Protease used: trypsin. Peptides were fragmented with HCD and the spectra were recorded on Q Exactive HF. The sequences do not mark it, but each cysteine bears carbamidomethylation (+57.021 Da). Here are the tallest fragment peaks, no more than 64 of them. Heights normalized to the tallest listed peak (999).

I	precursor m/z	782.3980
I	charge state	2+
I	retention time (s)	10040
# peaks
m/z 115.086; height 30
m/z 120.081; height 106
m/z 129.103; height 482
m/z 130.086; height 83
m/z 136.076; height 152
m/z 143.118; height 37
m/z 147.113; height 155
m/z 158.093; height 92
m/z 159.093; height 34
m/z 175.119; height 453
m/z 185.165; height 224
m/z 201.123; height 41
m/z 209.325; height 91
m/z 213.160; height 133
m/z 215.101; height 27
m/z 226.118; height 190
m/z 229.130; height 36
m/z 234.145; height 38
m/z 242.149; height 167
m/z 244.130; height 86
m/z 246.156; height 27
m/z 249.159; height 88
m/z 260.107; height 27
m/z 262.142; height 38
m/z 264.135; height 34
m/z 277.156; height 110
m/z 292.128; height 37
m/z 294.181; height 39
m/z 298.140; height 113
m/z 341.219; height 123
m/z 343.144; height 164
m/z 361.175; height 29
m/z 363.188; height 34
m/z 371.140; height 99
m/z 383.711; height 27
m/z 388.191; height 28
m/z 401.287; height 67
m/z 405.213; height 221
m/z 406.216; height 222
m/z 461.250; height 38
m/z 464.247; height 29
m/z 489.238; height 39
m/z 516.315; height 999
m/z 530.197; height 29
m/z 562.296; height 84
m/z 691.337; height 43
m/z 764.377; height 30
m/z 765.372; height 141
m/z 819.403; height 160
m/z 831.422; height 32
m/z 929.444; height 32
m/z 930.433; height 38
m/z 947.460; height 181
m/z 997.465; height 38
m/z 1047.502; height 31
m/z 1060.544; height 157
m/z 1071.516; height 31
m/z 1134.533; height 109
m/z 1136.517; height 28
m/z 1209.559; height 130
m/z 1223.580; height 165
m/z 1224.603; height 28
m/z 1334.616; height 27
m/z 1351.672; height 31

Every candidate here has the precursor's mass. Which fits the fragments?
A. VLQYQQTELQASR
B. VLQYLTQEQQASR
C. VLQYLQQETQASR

C, peptide VLQYLQQETQASR. The matched b and y ions number 7 for A, 8 for B and 10 for C.

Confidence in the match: 85%
Fragment assignments: 136.076 -> imm Y | 158.093 -> y1-NH3 | 175.119 -> y1 | 185.165 -> a2 | 213.160 -> b2 | 341.219 -> b3 | 405.213 -> internal-LQY | 461.250 -> y4 | 562.296 -> y5 | 691.337 -> y6 | 819.403 -> y7 | 929.444 -> y8-H2O | 930.433 -> y8-NH3 | 947.460 -> y8 | 1060.544 -> y9 | 1334.616 -> y11-NH3 | 1351.672 -> y11